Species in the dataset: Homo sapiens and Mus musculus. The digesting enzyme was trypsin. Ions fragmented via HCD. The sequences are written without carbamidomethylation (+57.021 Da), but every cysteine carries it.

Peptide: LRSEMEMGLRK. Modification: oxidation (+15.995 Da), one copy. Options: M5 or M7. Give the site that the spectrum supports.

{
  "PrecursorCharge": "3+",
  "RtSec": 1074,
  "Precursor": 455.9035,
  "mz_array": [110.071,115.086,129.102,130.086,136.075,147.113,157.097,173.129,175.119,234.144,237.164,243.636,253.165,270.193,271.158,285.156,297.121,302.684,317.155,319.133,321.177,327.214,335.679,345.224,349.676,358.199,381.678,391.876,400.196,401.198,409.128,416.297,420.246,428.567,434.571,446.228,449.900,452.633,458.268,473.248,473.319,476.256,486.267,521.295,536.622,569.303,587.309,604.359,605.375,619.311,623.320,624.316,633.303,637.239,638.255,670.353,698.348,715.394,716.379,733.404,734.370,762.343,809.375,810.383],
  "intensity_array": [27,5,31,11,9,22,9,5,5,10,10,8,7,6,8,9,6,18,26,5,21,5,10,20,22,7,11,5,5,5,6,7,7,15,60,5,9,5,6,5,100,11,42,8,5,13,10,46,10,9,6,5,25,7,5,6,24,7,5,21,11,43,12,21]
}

The answer is M5, corresponding to LRSEM(ox)EMGLRK. The signal assigned to b5++ at 317.155, y5 at 604.359 and b6 at 762.343 is compatible with M5 and not with M7.

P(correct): 0.99
Explained peaks: 147.11 -> y1 | 416.30 -> y3 | 473.32 -> y4 | 237.16 -> y4++ | 604.36 -> y5 | 302.68 -> y5++ | 733.40 -> y6 | 270.19 -> b2 | 486.27 -> b4 | 243.64 -> b4++ | 633.30 -> b5 | 317.16 -> b5++ | 762.34 -> b6 | 381.68 -> b6++ | 129.10 -> y1-H2O | 130.09 -> y1-NH3 | 715.39 -> y6-H2O | 716.38 -> y6-NH3 | 358.20 -> y6-H2O++ | 253.17 -> b2-NH3 | 569.30 -> b5-CH4SO | 698.35 -> b6-CH4SO | 458.27 -> a4 | 434.57 -> precursor-CH4SO+++ | 449.90 -> precursor-H2O+++ | 327.21 -> int. GLR